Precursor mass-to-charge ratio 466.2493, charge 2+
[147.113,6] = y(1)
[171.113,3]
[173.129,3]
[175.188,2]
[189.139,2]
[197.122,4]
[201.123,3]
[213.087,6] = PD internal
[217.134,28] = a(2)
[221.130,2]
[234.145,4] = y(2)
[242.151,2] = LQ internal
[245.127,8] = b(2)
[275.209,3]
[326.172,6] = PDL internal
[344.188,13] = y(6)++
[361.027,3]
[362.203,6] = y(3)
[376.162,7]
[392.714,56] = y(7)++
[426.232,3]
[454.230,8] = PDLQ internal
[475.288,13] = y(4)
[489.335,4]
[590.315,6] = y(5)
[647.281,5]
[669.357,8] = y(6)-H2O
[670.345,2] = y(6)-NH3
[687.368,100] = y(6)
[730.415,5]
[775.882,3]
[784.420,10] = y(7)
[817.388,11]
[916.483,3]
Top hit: FPPDLQSK (prob. 99%)
Modified residues: none | Molecular formula: C43H66N10O13 | Calculated monoisotopic mass: 930.4811 Da | Share of listed intensity explained: 81% | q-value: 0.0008 | From protein: Probable alpha,alpha-trehalose-phosphate synthase [UDP-forming] 7 (TPS7, Q9LMI0) | Order not fixed by the main ion series: none

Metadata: Organism of origin: Arabidopsis thaliana. Proteins were proteolysed with trypsin.